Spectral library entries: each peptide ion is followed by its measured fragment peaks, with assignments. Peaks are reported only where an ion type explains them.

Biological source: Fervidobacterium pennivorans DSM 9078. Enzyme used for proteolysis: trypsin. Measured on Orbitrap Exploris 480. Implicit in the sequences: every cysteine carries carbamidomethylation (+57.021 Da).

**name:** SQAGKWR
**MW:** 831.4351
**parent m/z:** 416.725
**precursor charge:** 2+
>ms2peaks
[728.38:8] y6-NH3
[617.35:86] y5
[600.32:6] y5-NH3
[546.32:33] y4
[489.29:4] y3
[408.21:3] precursor-NH3 2+
[364.70:22] y6-NH3 2+
[361.20:12] y2
[309.18:5] y5 2+
[287.14:11] b3
[273.66:4] y4 2+
[269.12:4] b3-H2O
[257.16:2] AGK internal
[216.10:41] b2
[200.10:2] QA internal
[199.07:7] b2-NH3
[188.10:2] a2
[186.12:9] GK internal
[175.12:100] y1
[158.09:10] y1-NH3
[157.11:2] y1-H2O
$$$$
Est. probability: 98%